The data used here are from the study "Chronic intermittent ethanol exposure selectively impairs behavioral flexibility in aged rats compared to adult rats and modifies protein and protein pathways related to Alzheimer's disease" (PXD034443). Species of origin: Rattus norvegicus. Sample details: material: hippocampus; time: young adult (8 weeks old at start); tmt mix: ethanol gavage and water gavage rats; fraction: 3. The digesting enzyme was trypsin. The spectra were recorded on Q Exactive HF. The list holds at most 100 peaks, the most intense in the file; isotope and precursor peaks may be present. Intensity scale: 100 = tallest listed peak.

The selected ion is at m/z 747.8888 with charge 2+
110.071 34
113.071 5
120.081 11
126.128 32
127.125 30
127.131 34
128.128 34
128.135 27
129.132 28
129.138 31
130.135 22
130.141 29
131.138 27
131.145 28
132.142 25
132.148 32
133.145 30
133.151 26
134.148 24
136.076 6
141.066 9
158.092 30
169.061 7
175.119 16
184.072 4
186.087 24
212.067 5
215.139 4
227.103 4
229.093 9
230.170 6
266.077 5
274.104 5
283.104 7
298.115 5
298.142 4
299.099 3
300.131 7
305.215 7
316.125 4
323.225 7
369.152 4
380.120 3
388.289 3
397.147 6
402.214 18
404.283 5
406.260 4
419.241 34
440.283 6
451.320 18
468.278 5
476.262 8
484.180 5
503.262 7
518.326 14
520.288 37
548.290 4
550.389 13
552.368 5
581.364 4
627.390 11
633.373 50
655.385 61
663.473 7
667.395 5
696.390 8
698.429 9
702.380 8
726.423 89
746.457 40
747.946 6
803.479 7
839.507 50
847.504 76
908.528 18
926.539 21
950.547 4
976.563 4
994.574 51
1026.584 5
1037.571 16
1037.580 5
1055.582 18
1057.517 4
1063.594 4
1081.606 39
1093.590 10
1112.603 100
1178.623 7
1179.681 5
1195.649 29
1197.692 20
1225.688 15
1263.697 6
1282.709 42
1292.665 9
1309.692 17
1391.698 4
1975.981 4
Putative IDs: {"NANNSFTIITPFR": "almost certain"}
Modifications: none
Chemical formula: C67H103N19O20
Calculated monoisotopic mass: 1493.7627 Da
Precursor mass error: +0.2 ppm
Explained intensity: 54%
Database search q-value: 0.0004
Source protein: Diacylglycerol kinase (Dgkh, D3ZSZ6)
Protein positions: 313-325
Neutral mass: 1493.763 Da
Residues whose order the peaks leave open: N1-A2, T7-I8, P11-F12
Assignments: 175.12: y1; 419.24: y3; 520.29: y4; 633.37: y5; 847.50: y7; 994.57: y8; 1081.61: y9; 1195.65: y10; 1309.69: y11; 186.09: b2; 300.13: b3; 402.21: y3-NH3; 503.26: y4-NH3; 976.56: y8-H2O; 1063.59: y9-H2O; 1178.62: y10-NH3; 1292.67: y11-NH3; 169.06: b2-NH3; 283.10: b3-NH3; 397.15: b4-NH3; 484.18: b5-NH3; 158.09: a2; 298.12: int. NNS-H2O; 316.13: int. NNS; 120.08: F immonium; 126.13: reporter ion; 127.13: reporter ion; 127.13: reporter ion; 128.13: reporter ion; 128.14: reporter ion; 129.13: reporter ion; 129.14: reporter ion; 130.14: reporter ion; 130.14: reporter ion; 131.14: reporter ion; 131.15: reporter ion; 132.14: reporter ion; 132.15: reporter ion; 133.15: reporter ion; 133.15: reporter ion; 134.15: reporter ion